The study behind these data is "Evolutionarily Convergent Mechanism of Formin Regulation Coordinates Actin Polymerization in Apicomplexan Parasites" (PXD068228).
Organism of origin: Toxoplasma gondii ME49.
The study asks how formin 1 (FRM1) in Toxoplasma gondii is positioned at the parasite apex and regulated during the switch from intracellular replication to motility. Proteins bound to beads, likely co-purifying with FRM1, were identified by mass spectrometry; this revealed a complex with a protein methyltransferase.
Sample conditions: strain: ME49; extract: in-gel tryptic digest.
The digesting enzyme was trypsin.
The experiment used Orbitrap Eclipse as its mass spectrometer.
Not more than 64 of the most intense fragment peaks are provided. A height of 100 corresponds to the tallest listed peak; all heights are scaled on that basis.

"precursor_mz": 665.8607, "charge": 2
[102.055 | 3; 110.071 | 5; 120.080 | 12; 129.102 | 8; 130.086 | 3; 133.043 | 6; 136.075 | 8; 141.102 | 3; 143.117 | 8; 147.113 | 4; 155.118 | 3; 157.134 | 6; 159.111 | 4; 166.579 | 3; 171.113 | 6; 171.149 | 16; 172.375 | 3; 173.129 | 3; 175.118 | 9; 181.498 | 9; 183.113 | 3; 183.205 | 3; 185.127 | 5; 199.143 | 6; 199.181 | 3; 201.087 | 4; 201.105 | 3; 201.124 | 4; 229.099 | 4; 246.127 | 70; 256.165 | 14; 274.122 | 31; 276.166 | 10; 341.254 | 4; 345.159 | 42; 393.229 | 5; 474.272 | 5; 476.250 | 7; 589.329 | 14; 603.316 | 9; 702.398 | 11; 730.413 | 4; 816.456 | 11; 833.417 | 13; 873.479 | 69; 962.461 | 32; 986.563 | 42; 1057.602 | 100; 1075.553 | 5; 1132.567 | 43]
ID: C[Carbamidomethyl]IALGNLLAETR - very high
Chemical formula: C56H99N17O18S | Calculated monoisotopic mass: 1329.7075 Da | Share of listed intensity explained: 63% | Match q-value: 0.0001 | From protein: Uncharacterized protein (TGME49_244460, S8GPR1) | Residues: 396-407 | Residues the ladder does not order: C1-I2, N6-L7, A9-E10
Peak assignments: 175.12 -> y1, 276.17 -> y2, 476.25 -> y4, 589.33 -> y5, 816.46 -> y7, 873.48 -> y8, 986.56 -> y9, 1057.60 -> y10, 274.12 -> b2, 345.16 -> b3, 133.04 -> a1, 246.13 -> a2, 143.12 -> internal LG-28, 157.13 -> internal IA-28, 171.11 -> internal LG, 185.13 -> internal IA, 201.09 -> internal AE, 102.06 -> immonium E